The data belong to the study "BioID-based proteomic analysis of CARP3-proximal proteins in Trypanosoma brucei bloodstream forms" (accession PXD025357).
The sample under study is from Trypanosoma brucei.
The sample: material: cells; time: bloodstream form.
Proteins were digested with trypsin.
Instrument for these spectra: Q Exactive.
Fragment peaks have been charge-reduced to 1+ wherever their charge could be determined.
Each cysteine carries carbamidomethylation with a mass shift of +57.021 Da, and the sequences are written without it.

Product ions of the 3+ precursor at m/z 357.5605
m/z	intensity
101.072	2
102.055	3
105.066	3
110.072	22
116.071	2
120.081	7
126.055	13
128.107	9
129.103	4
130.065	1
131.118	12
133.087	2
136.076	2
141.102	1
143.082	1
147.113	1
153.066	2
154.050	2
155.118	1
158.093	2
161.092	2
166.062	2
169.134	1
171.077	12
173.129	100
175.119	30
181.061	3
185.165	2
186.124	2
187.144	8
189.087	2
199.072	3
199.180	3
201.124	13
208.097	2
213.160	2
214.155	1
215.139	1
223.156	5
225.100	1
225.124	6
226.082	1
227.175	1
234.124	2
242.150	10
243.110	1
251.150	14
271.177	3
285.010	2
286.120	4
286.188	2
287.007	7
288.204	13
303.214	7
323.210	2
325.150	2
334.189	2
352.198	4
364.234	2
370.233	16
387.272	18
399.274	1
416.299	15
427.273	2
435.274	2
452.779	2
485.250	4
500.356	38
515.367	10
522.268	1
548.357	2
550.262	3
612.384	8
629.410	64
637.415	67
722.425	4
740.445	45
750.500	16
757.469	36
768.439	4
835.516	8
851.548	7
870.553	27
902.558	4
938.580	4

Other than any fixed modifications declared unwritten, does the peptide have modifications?
Nope.

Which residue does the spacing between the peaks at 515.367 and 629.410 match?
Here the gap is 114.043, a match for asparagine (N) with its residue mass of 114.043.

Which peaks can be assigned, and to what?
175.119 = y1 | 303.214 = y2 | 416.299 = y3 | 515.367 = y4 | 629.410 = y5 | 757.469 = y6 | 870.553 = y7 | 201.124 = b2 | 158.093 = y1-NH3 | 286.188 = y2-NH3 | 399.274 = y3-NH3 | 612.384 = y5-NH3 | 740.445 = y6-NH3 | 173.129 = a2 | 185.165 = int VL-CO | 199.180 = int II-CO | 213.160 = int VL | 214.155 = int IQ-CO | 227.175 = int II | 242.150 = int IQ | 243.110 = int QN | 101.072 = immonium Q

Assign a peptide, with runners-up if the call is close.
{"SIIQNVLKR": 0.99}